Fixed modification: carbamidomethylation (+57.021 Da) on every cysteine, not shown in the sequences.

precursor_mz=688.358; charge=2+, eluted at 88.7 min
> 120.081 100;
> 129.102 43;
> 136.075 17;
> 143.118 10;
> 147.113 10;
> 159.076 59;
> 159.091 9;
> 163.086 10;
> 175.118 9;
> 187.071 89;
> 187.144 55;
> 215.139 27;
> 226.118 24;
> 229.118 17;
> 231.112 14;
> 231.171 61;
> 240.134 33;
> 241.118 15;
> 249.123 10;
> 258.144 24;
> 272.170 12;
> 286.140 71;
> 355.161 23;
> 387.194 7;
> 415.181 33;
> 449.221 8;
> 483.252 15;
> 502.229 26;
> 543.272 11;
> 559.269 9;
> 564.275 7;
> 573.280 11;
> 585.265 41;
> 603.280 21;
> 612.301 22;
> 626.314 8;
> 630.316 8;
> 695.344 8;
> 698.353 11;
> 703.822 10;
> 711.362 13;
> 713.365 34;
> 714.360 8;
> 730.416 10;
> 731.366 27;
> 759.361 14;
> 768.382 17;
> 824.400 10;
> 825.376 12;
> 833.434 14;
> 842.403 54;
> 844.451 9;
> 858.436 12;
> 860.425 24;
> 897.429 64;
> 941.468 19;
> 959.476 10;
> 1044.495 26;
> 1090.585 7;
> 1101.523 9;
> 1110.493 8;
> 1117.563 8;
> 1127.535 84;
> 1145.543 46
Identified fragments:
231.171 y_2
833.434 y_7
1090.585 y_9
187.071 b_2
286.140 b_3
415.181 b_4
543.272 b_5
768.382 b_7
897.429 b_8
449.221 b_8 2+
1044.495 b_9
1145.543 b_10
573.280 b_10 2+
1127.535 b_10-H2O
564.275 b_10-H2O 2+
159.076 a_2
258.144 a_3
187.144 TI-CO internal
215.139 TI internal
226.118 PQ internal
229.118 VE internal
231.112 FT-H2O internal
249.123 FT internal
355.161 PQE internal
483.252 EKPQ internal
502.229 PQEF internal
603.280 PQEFT internal
120.081 Imm-F
Possible identities:
  DAVEKPQEFTIV, almost certain
Chemical formula: C62H98N14O21; Theoretical neutral mass: 1374.7031 Da; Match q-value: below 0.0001; Neutral mass: 1374.701 Da; Cleavage: one end was not made by the enzyme; Order taken from the database: D1-A2, P6-Q7, I11-V12

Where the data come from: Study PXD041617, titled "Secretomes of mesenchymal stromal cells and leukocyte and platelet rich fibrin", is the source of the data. Origin (species): Homo sapiens. The sample: material: L-PRF conditioned medium; extract: conditioned medium, 3 kDa ultrafiltration. Digested with trypsin. Fragment spectra were generated by HCD and measured on LTQ Orbitrap Elite.